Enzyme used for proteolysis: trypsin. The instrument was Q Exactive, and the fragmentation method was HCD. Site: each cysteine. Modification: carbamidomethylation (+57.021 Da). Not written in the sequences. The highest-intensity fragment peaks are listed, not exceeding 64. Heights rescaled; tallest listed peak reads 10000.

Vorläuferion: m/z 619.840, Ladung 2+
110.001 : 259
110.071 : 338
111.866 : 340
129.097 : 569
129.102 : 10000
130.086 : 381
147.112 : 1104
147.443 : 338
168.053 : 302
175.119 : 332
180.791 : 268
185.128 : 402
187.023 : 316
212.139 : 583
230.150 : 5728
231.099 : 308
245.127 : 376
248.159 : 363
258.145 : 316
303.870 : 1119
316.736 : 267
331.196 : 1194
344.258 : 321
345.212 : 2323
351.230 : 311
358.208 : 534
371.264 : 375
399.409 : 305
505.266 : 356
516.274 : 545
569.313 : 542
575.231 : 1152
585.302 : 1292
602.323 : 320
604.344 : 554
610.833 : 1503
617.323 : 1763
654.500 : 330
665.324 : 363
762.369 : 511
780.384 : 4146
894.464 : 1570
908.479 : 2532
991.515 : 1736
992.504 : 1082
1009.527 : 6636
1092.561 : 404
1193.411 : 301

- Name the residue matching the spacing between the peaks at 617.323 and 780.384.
  The gap comes to 163.061. The residue that fits is tyrosine (Y), residue mass 163.063.

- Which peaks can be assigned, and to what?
  y1-H2O (129.102), y1-NH3 (130.086), y1 (147.112), b2-H2O (212.139), b2 (230.150), y2 (248.159), b3 (331.196), y3 (345.212), y9^2+ (505.266), y5 (516.274), y10^2+ (569.313), b5-H2O (604.344), precursor-H2O^2+ (610.833), y6 (617.323), y7-H2O (762.369), y7 (780.384), b8 (894.464), y8 (908.479), b9 (991.515), y9-NH3 (992.504), y9 (1009.527), b10 (1092.561)

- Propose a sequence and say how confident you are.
  TKTKYTGNPTK [0.99]

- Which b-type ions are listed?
  b2, b3, b8, b9 and b10.

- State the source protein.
  Prenylcysteine oxidase 1 (PCYOX1, Q9UHG3), residues 281 to 291.

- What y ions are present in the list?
  y1, y2, y3, y5, y6, y7, y8, y9 and y10.